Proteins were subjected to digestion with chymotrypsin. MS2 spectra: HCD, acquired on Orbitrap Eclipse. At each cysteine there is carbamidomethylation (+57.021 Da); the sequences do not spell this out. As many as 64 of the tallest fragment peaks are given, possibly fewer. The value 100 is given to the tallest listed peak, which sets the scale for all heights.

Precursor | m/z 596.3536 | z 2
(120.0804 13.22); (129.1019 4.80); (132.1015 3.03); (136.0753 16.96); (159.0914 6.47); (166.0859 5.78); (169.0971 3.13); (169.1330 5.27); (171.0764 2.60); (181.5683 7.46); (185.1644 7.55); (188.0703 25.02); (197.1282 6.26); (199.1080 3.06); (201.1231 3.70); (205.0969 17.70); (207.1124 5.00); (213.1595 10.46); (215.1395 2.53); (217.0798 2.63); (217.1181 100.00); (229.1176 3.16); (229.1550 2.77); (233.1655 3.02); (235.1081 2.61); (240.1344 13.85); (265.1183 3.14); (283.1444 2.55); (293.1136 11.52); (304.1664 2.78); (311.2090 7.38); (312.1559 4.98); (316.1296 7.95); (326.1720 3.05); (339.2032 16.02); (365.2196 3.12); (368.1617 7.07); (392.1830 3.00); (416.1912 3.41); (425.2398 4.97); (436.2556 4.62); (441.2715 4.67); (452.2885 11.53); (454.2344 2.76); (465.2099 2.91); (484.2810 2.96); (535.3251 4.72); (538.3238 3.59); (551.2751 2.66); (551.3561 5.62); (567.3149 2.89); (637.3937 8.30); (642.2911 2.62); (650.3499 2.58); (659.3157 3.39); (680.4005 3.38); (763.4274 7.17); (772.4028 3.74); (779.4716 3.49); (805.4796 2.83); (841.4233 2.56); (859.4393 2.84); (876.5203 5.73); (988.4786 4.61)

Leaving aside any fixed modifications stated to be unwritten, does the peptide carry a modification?
No, none to report.

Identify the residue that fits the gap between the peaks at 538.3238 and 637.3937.
The residue matching the gap of 99.0699 is valine (V), residue mass 99.0684.

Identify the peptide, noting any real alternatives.
LVIDPVPAAVPT, probability 99%

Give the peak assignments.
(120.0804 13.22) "unassigned"; (129.1019 4.80) "unassigned"; (132.1015 3.03) "unassigned"; (136.0753 16.96) "unassigned"; (159.0914 6.47) "unassigned"; (166.0859 5.78) "unassigned"; (169.0971 3.13) "unassigned"; (169.1330 5.27) "unassigned"; (171.0764 2.60) "unassigned"; (181.5683 7.46) "unassigned"; (185.1644 7.55) "a2"; (188.0703 25.02) "unassigned"; (197.1282 6.26) "unassigned"; (199.1080 3.06) "y2-H2O"; (201.1231 3.70) "unassigned"; (205.0969 17.70) "unassigned"; (207.1124 5.00) "unassigned"; (213.1595 10.46) "b2"; (215.1395 2.53) "unassigned"; (217.0798 2.63) "unassigned"; (217.1181 100.00) "y2"; (229.1176 3.16) "unassigned"; (229.1550 2.77) "unassigned"; (233.1655 3.02) "unassigned"; (235.1081 2.61) "unassigned"; (240.1344 13.85) "internal PAA"; (265.1183 3.14) "unassigned"; (283.1444 2.55) "unassigned"; (293.1136 11.52) "unassigned"; (304.1664 2.78) "unassigned"; (311.2090 7.38) "unassigned"; (312.1559 4.98) "internal DPV"; (316.1296 7.95) "unassigned"; (326.1720 3.05) "internal IDP"; (339.2032 16.02) "internal VPAA"; (365.2196 3.12) "internal PVPA"; (368.1617 7.07) "unassigned"; (392.1830 3.00) "unassigned"; (416.1912 3.41) "unassigned"; (425.2398 4.97) "internal VIDP"; (436.2556 4.62) "internal PVPAA"; (441.2715 4.67) "b4"; (452.2885 11.53) "unassigned"; (454.2344 2.76) "unassigned"; (465.2099 2.91) "unassigned"; (484.2810 2.96) "unassigned"; (535.3251 4.72) "internal PVPAAV"; (538.3238 3.59) "b5"; (551.2751 2.66) "unassigned"; (551.3561 5.62) "unassigned"; (567.3149 2.89) "unassigned"; (637.3937 8.30) "b6"; (642.2911 2.62) "unassigned"; (650.3499 2.58) "unassigned"; (659.3157 3.39) "unassigned"; (680.4005 3.38) "unassigned"; (763.4274 7.17) "unassigned"; (772.4028 3.74) "unassigned"; (779.4716 3.49) "unassigned"; (805.4796 2.83) "b8"; (841.4233 2.56) "unassigned"; (859.4393 2.84) "unassigned"; (876.5203 5.73) "b9"; (988.4786 4.61) "unassigned"

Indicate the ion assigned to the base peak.
m/z 217.1181 is due to y2, that is, the last 2 residues (PT), charge 1+.

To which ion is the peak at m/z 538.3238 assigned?
m/z 538.3238, ion b5, the first 5 residues (LVIDP), charge 1+.

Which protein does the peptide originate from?
Coiled-coil and C2 domain-containing protein 1A (CC2D1A, Q6P1N0), residues 807 to 818.

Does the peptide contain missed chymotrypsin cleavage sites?
1; cleavage was missed after L1.